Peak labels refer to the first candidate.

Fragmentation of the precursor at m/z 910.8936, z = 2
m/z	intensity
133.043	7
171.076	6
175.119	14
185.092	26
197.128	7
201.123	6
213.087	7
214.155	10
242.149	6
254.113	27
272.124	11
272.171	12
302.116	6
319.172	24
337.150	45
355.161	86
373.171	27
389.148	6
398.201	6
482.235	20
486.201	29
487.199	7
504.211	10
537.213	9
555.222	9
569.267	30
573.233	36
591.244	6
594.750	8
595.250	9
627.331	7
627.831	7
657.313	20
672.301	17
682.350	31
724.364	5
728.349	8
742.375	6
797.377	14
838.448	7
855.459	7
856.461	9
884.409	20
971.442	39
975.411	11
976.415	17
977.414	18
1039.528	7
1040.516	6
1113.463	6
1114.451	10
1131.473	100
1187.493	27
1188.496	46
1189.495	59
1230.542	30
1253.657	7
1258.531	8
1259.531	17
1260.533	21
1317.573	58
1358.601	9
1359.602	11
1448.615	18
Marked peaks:
133.04: Imm-C(cam)
175.12: y1+
185.09: b2+
201.12: internal-LS
254.11: b3-H2O+
272.12: b3+
319.17: y3+
355.16: b4-H2O+
373.17: b4+
482.24: y4+
486.20: b5-H2O+
504.21: b5+
569.27: y5+
573.23: b6-H2O+
591.24: b6+
672.30: b7-H2O+
682.35: y6+
797.38: y7+
884.41: y8+
971.44: y9+
1113.46: y10-H2O+
1114.45: y10-NH3+
1131.47: y10+
1230.54: y11+
1317.57: y12+
1448.62: y13+
Rank 1: [Acetyl]-AASTMSVC[Carbamidomethyl]SSDLSYGSR
Chance of being right: 99%
Mods: acetylation on the N-terminus and carbamidomethylation on C8
Elemental formula: C72H117N21O30S2
Calculated monoisotopic mass: 1819.7717 Da
Error: +0.5 ppm
Explained intensity: 59%
Backbone bonds with an ion: 14 of 16
Precursor neutral mass: 1819.773 Da
Likely interfering peptide: QITSGPSAIGGSITVVAPDSC[Carbamidomethyl]APC[Carbamidomethyl]QPR [z=3] - b2+ 242.15, y2+ 272.17, y5+ 657.31, y6+ 728.35, b8+ 742.38, b9+ 855.46, y8+ 975.41, y10+ 1187.49, y11+ 1258.53

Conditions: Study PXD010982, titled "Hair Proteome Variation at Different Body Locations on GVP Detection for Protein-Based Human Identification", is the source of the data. organism=Homo sapiens. Conditions of this sample: material: hair. The proteins were cleaved with trypsin. Run on Q Exactive, fragmented with HCD.